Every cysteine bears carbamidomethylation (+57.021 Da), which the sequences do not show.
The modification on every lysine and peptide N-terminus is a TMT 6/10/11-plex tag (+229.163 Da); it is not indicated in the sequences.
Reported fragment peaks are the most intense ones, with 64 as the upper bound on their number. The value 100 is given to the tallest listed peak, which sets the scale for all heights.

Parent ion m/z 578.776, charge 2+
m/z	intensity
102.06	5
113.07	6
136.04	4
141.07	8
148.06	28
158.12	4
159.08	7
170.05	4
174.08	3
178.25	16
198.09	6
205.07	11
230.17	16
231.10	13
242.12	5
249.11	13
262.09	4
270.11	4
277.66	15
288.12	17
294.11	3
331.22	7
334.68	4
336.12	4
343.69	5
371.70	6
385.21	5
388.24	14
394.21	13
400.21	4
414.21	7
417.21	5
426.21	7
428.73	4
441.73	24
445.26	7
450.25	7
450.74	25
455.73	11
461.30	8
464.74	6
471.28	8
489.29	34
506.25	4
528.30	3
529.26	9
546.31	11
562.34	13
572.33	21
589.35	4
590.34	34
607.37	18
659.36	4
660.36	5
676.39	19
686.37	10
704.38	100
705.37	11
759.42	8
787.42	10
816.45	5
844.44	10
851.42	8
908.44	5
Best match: TGTTNM[Oxidation]GTE
Confidence: almost certain, 99%
PTMs: oxidation on M6
Bond coverage: 8 of 8
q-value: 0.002
From protein: Putative cell wall binding repeat 2-containing protein (Dhaf_4483, B8FWI6)
Protein positions: 819-827
Observed mass: 1155.537 Da
Cleavage: one end was not made by the enzyme
Residues the ladder does not order: none
Interpreted peaks: 102.06 (imm. E) | 141.07 (internal-GT-H2O) | 148.06 (y1+) | 159.08 (internal-GT) | 205.07 (internal-M[Oxidation]G) | 230.17 (whole tag) | 231.10 (y2-H2O+) | 249.11 (y2+) | 262.09 (internal-NM[Oxidation]) | 288.12 (y3-H2O+) | 331.22 (b1+) | 388.24 (b2+) | 461.30 (a3+) | 471.28 (b3-H2O+) | 489.29 (b3+) | 562.34 (a4+) | 572.33 (b4-H2O+) | 590.34 (b4+) | 676.39 (a5+) | 686.37 (b5-H2O+) | 704.38 (b5+) | 787.42 (b6-CH4SO+) | 844.44 (b7-CH4SO+) | 851.42 (b6+) | 908.44 (b7+)

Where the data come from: Sample species: Desulfitobacterium hafniense DCB-2. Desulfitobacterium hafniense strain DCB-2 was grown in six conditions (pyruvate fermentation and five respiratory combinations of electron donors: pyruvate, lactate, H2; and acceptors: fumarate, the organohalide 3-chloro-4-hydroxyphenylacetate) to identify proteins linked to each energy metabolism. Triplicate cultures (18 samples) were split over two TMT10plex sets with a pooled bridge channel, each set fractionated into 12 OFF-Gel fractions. Conditions of this sample: strain: DCB-2; material: cells; extract: OFF-Gel peptide fraction; fraction: 01. The protein sample was treated with trypsin for digestion. Tandem mass spectra were obtained on Orbitrap Fusion Lumos by means of HCD fragmentation.